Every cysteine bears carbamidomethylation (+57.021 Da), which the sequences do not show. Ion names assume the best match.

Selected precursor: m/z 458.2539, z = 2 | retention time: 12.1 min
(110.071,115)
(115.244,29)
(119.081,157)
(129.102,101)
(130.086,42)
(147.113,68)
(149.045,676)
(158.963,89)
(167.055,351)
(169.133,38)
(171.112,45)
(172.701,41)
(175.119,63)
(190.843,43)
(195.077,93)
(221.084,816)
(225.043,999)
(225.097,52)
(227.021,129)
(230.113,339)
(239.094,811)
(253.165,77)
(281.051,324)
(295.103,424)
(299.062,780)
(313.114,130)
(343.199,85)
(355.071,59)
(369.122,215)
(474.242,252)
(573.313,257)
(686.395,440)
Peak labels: 175.119 y1, 474.242 y4, 573.313 y5, 686.395 y6, 230.113 b2, 343.199 b3
Top candidate: TQLVGQNR, 99%
Elemental formula: C37H66N14O13 | Theoretical neutral mass: 914.4934 Da | Precursor error: -0.1 ppm | Explained intensity: 18%

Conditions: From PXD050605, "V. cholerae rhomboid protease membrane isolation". The biological source of the sample is Vibrio cholerae O1 biovar El Tor str. N16961. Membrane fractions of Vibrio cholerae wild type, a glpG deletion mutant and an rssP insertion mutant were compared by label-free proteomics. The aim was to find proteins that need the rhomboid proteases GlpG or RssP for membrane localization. Proteins were proteolysed with trypsin. The peptides were measured on Orbitrap Fusion Lumos.